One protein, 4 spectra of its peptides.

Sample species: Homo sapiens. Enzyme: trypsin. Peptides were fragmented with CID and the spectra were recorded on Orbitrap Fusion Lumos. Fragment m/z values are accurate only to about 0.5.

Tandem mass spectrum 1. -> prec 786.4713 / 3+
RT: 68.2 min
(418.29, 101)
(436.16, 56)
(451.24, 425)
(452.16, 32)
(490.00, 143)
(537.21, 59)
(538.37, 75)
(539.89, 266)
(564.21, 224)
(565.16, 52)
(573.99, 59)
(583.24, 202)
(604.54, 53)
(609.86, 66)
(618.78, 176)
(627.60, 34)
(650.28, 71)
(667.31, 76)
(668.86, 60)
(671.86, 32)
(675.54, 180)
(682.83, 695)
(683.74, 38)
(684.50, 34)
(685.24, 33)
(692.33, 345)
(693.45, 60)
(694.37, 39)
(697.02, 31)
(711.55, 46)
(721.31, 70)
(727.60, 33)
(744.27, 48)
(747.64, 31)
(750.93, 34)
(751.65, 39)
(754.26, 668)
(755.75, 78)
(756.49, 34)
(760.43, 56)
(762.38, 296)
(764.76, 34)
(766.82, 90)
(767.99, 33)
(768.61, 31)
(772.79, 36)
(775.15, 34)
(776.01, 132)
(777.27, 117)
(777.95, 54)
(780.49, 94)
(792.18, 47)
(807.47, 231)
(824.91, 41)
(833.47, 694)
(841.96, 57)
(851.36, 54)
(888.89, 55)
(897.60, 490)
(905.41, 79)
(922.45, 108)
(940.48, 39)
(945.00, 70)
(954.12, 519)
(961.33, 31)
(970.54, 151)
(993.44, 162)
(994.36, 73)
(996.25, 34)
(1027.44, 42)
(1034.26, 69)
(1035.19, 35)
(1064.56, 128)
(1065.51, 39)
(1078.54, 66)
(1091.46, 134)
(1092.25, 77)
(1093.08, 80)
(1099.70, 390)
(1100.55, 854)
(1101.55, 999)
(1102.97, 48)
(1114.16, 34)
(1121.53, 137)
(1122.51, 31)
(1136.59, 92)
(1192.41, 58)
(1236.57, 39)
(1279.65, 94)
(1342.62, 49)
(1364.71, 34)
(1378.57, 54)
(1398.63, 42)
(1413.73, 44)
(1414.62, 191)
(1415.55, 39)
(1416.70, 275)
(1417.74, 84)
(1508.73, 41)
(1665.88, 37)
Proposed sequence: (tmtpro)-IK(tmtpro)EVSAQWDQLK(tmtpro)
ID confidence: very strong, 99%
Labelled peaks: 451.24 = y1; 564.21 = y2; 692.33 = y3; 807.47 = y4; 993.44 = y5; 1121.53 = y6; 1279.65 = y8; 1378.57 = y9; 754.26 = y10^2+; 970.54 = y11^2+; 418.29 = b1; 1078.54 = b4; 539.89 = b4^2+; 583.24 = b5^2+; 618.78 = b6^2+; 1364.71 = b7; 682.83 = b7^2+; 776.01 = b8^2+; 1665.88 = b9; 833.47 = b9^2+; 897.60 = b10^2+; 954.12 = b11^2+; 766.82 = b8-H2O^2+; 780.49 = precursor-H2O^3+; 452.16 = y1 isotope; 565.16 = y2 isotope; 693.45 = y3 isotope; 994.36 = y5 isotope; 1122.51 = y6 isotope

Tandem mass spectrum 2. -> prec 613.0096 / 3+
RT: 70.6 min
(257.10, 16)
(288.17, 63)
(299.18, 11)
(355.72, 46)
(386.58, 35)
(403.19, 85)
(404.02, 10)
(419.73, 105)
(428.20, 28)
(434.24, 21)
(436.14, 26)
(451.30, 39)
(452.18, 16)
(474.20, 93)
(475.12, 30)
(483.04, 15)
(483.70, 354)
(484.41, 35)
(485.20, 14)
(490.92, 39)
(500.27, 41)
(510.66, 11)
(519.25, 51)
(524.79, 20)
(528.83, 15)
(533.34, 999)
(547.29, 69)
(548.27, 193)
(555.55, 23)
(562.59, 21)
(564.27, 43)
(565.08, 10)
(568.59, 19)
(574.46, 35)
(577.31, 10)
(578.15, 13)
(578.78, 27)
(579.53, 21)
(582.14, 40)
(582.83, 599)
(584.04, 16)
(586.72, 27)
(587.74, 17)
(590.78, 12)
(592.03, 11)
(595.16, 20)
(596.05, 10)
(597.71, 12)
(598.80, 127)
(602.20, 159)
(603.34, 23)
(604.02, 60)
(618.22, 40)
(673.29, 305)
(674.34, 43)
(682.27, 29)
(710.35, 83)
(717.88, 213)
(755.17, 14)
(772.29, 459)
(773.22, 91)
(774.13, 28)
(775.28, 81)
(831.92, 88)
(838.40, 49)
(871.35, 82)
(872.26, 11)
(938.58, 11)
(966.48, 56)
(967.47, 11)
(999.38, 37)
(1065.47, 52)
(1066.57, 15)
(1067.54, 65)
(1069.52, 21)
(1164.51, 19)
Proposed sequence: (tmtpro)-ELYQQVVAQADLR
ID confidence: very strong, 99%
Labelled peaks: 288.17 = y2; 403.19 = y3; 474.20 = y4; 602.20 = y5; 673.29 = y6; 772.29 = y7; 386.58 = y7^2+; 871.35 = y8; 436.14 = y8^2+; 999.38 = y9; 500.27 = y9^2+; 564.27 = y10^2+; 434.24 = b1; 547.29 = b2; 710.35 = b3; 838.40 = b4; 419.73 = b4^2+; 966.48 = b5; 483.70 = b5^2+; 1065.47 = b6; 533.34 = b6^2+; 582.83 = b7^2+; 618.22 = b8^2+; 717.88 = b10^2+; 775.28 = b11^2+; 831.92 = b12^2+; 519.25 = a2; 404.02 = y3 isotope; 475.12 = y4 isotope; 603.34 = y5 isotope; 674.34 = y6 isotope; 773.22 = y7 isotope; 872.26 = y8 isotope; 967.47 = b5 isotope; 1066.57 = b6 isotope

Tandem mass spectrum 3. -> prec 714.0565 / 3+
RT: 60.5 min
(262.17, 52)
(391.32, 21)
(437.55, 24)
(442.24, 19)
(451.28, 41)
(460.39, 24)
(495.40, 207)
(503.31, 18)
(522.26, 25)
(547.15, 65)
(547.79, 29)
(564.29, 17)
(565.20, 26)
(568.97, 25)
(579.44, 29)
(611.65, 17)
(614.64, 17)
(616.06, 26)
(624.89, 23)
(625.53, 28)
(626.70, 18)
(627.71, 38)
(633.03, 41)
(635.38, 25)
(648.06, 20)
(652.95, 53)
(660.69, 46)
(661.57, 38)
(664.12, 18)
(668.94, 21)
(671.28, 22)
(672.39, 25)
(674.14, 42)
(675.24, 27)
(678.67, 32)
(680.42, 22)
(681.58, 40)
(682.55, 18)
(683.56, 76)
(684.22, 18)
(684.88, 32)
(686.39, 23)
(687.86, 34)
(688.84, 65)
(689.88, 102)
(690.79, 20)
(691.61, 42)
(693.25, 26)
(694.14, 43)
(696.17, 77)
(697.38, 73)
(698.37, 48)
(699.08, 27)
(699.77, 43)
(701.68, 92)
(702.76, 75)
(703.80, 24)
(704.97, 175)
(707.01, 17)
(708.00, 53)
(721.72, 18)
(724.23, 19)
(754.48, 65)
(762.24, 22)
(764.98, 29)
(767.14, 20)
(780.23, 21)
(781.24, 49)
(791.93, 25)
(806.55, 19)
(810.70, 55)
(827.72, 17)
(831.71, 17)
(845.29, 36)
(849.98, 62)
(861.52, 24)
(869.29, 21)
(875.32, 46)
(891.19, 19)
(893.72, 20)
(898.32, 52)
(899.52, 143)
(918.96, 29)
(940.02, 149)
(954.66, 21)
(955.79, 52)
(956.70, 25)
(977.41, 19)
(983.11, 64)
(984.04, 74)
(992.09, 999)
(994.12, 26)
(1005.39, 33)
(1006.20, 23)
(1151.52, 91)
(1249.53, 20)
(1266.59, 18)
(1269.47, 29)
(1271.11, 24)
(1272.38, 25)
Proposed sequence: (tmtpro)-HK(tmtpro)DFLEELEESR
ID confidence: very strong, 99%
Labelled peaks: 262.17 = y2; 391.32 = y3; 762.24 = y6; 1151.52 = y9; 1266.59 = y10; 849.98 = y11^2+; 495.40 = b3^2+; 689.88 = b6^2+; 940.02 = b10^2+

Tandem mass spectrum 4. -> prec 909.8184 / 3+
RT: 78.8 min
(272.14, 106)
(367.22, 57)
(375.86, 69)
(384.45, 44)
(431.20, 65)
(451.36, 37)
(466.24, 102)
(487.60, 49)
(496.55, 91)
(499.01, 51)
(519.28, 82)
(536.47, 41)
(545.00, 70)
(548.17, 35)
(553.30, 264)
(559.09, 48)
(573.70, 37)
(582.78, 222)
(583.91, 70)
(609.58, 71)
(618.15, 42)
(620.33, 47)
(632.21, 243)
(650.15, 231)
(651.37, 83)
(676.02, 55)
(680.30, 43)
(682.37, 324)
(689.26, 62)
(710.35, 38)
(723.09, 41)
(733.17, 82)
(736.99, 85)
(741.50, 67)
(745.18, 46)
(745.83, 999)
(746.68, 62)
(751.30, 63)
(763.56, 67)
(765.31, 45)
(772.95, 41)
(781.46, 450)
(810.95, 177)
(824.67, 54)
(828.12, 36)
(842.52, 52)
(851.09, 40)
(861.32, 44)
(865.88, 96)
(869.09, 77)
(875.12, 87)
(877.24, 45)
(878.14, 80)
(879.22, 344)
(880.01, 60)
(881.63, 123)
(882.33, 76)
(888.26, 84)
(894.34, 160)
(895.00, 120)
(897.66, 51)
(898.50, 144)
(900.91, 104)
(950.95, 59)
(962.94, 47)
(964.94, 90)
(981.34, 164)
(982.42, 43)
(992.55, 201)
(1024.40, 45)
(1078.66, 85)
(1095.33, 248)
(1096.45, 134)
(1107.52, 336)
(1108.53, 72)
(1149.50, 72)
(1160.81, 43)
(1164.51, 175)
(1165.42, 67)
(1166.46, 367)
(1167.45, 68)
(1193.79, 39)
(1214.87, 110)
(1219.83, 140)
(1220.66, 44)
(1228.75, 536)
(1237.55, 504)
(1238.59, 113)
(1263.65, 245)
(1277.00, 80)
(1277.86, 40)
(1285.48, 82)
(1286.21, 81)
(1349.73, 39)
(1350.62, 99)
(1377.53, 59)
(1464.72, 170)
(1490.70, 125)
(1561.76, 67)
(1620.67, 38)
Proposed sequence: (tmtpro)-TLMTQIDGVNLAANSLVESGHPR
ID confidence: very strong, 99%
Labelled peaks: 272.14 = y2; 466.24 = y4; 553.30 = y5; 682.37 = y6; 894.34 = y8; 981.34 = y9; 1095.33 = y10; 1166.46 = y11; 1237.55 = y12; 1350.62 = y13; 676.02 = y13^2+; 1464.72 = y14; 1620.67 = y16; 810.95 = y16^2+; 519.28 = b2; 650.15 = b3; 751.30 = b4; 879.22 = b5; 992.55 = b6; 1107.52 = b7; 1164.51 = b8; 582.78 = b8^2+; 1263.65 = b9; 1377.53 = b10; 1490.70 = b11; 745.83 = b11^2+; 1561.76 = b12; 1228.75 = b21^2+; 1277.00 = b22^2+; 861.32 = b5-H2O; 964.94 = b16-H2O^2+; 1219.83 = b21-H2O^2+; 632.21 = b3-H2O or b9^2+; 733.17 = y14^2+ or b4-H2O; 736.99 = b11-H2O^2+ or y21^3+; 781.46 = b12^2+ or y7; 982.42 = y9 isotope; 1096.45 = y10 isotope; 1108.53 = b7 isotope; 1165.42 = b8 isotope; 1167.45 = y11 isotope; 1238.59 = y12 isotope

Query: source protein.
Spectrin beta chain, erythrocytic (SPTB, P11277).